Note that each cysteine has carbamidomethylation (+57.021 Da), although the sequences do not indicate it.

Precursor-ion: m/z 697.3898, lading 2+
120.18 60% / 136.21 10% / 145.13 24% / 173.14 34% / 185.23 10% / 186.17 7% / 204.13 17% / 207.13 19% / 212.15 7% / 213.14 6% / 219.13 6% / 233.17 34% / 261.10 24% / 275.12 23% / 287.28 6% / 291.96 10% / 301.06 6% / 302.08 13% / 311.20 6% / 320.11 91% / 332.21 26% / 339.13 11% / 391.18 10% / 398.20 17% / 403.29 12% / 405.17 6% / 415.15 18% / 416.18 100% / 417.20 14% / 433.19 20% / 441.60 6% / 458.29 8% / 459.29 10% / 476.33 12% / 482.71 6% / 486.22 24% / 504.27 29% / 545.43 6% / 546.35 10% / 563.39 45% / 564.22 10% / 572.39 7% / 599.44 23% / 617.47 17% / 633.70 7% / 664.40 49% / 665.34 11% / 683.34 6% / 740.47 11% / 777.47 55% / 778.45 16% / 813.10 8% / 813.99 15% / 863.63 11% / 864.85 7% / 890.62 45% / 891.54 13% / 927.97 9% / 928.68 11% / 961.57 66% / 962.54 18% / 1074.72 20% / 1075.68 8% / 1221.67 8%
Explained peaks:
204.13: y2 +GK
416.18: y4 +PD
563.39: y5 +F
664.40: y6 +T
777.47: y7 +I
890.62: y8 +L
961.57: y9 +A
1074.72: y10 +I
1221.67: y11 +F
173.14: b2 +TA
320.11: b3 +F
433.19: b4 +I
504.27: b5 +A
617.47: b6 +L
301.06: y3-H2O
398.20: y4-H2O
545.43: y5-H2O
546.35: y5-NH3
415.15: b4-H2O
486.22: b5-H2O
599.44: b6-H2O
145.13: a2
405.17: a4
476.33: a5
302.08: b3-H2O or y3-NH3
120.18: imm F
417.20: y4 isotope
564.22: y5 isotope
665.34: y6 isotope
778.45: y7 isotope
891.54: y8 isotope
962.54: y9 isotope
Candidates:
* TAFIALITFPDGK 99%
PTMs: none
Theoretical neutral mass: 1392.7653 Da
Error: -0.2 ppm
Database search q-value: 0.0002
Source protein: Large ribosomal subunit protein uL2 (rplB, A9W4Q4)
Protein positions: 89-101
Species: Methylorubrum extorquens
Residues whose order the peaks leave open: T1-A2, P10-D11, G12-K13

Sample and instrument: Sample from Methylorubrum extorquens PA1. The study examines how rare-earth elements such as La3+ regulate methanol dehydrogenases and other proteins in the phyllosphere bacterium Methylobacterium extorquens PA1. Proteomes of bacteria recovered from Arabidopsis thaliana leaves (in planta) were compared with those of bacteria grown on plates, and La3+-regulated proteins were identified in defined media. The sample: strain: PA1; material: bacterial cells. The digest was prepared with trypsin. Acquisition details: instrument Orbitrap Fusion, fragmentation HCD. The fragment scans are low resolution (about ±0.5 m/z).